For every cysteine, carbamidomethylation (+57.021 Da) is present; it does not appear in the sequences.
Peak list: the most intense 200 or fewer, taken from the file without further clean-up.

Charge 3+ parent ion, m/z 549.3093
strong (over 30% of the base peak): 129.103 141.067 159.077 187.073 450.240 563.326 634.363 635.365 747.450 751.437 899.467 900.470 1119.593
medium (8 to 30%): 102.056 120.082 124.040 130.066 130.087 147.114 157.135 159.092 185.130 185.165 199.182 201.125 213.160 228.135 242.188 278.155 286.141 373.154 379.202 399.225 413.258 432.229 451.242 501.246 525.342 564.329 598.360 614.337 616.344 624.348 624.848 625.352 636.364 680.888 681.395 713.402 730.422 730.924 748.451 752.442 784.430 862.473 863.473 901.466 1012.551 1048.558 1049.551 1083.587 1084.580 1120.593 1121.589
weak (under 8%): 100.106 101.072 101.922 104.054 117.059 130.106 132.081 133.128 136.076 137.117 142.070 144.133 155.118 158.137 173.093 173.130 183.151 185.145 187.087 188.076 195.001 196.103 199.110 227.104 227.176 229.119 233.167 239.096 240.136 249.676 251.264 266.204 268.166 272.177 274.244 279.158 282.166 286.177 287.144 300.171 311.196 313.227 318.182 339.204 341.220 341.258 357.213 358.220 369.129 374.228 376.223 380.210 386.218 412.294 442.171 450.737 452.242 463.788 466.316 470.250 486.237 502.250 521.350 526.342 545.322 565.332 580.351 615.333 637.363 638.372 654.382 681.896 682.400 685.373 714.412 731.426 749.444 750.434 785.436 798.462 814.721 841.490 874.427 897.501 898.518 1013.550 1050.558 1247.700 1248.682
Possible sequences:
1) GEVIKAWDIAIATMK	99%
Modified residues: none | Calculated monoisotopic mass: 1644.8909 Da | Matched intensity: 76% | Cleavages seen: 13 of 14 | Protein match: Peptidyl-prolyl cis-trans isomerase FKBP4 (FKBP4, Q02790) | Position in protein: 84-98 | Neutral mass: 1644.906 Da | Stretches of unproven order: G1-E2
Identified fragments: 102.056: Imm-E, 104.054: Imm-M, 129.103: y1-H2O+, 130.087: y1-NH3+, 130.106: y1-H2O+ M+1, 147.114: y1+, 157.135: int IA-CO, 158.137: int IA-CO M+1, 159.077: a2+, 159.092: Imm-W, 173.093: int AT, 185.130: int IA, 185.165: int VI-CO, 187.073: b2+, 188.076: b2+ M+1, 201.125: int EV-CO, 213.160: int VI, 229.119: int EV, 242.188: int IK, 268.166: int IAT-H2O, 278.155: y2+, 279.158: y2+ M+1, 282.166: y5++, 286.141: b3+, 286.177: int IAT, 287.144: b3+ M+1, 313.227: int IKA, 341.258: int VIK, 357.213: int AIAT, 373.154: int AWD, 374.228: y7++, 379.202: y3+, 386.218: int KAW, 399.225: b4+, 412.294: int VIKA, 432.229: y4-H2O+, 450.240: y4+, 451.242: y4+ M+1, 452.242: y4+ M+2, 486.237: int AWDI, 501.246: int KAWD, 502.250: int KAWD M+1, 563.326: y5+, 564.329: y5+ M+1, 565.332: y5+ M+2, 580.351: b6-H2O+, 598.360: b6+, 624.348: y11++, 624.848: y11++ M+1, 625.352: y11++ M+2, 634.363: y6+, 635.365: y6+ M+1, 636.364: y6+ M+2, 637.363: y6+ M+3, 680.888: y12++, 681.395: y12++ M+1, 681.896: y12++ M+2, 682.400: y12++ M+3, 730.422: y13++, 730.924: y13++ M+1, 731.426: y13++ M+2, 747.450: y7+, 748.451: y7+ M+1, 862.473: y8+, 863.473: y8+ M+1, 899.467: b8+, 900.470: b8+ M+1, 901.466: b8+ M+2, 1012.551: b9+, 1013.550: b9+ M+1, 1048.558: y9+, 1083.587: b10+, 1119.593: y10+, 1120.593: y10+ M+1, 1121.589: y10+ M+2, 1247.700: y11+

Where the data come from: The sample analysed here came from Homo sapiens. Sample conditions: extract: whole proteome; method: triplex SILAC (light/medium/heavy), basic reversed-phase fractionation, Q Exactive; silac mix: light DMSO, medium lenalidomide 1 uM, heavy lenalidomide 10 uM; fraction: 22. Proteolytic enzyme: trypsin. Ions fragmented via HCD.